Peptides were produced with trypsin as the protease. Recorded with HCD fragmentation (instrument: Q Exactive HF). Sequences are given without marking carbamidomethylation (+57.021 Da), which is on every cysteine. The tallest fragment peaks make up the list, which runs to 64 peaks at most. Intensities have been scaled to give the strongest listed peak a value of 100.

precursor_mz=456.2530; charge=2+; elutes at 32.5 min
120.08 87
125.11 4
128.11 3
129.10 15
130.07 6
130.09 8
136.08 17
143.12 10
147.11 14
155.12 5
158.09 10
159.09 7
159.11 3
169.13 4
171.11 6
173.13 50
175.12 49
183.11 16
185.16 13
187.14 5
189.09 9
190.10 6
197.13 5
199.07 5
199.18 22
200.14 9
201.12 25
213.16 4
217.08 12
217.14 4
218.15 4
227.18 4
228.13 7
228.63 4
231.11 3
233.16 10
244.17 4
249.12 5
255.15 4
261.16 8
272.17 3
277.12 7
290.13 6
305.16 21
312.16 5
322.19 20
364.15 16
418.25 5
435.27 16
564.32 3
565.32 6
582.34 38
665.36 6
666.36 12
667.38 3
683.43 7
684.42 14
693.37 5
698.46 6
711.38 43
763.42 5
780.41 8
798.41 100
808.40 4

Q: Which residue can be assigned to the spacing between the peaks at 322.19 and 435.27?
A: gap=113.08; residue=leucine or isoleucine (L/I); residue mass=113.08

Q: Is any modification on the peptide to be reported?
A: No modification to report.

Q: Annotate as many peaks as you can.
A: 175.12 y1 +R; 322.19 y2 +F; 435.27 y3 +I; 582.34 y4 +F; 711.38 y5 +E; 798.41 y6 +S; 201.12 b2 +IS; 158.09 y1-NH3; 305.16 y2-NH3; 418.25 y3-NH3; 565.32 y4-NH3; 693.37 y5-H2O; 183.11 b2-H2O; 312.16 b3-H2O; 173.13 a2; 189.09 internal-SE-CO; 199.07 internal-SE-H2O; 217.08 internal-SE; 233.16 internal-FI-CO; 249.12 internal-EF-CO; 261.16 internal-FI; 277.12 internal-EF; 364.15 internal-SEF; 120.08 immonium F

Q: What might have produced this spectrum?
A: ISEFIFR
Posterior probability: 99%
Not ruled out: -

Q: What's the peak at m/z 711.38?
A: Peak m/z 711.38 -> y5: the last 5 residues (EFIFR), charge 1+.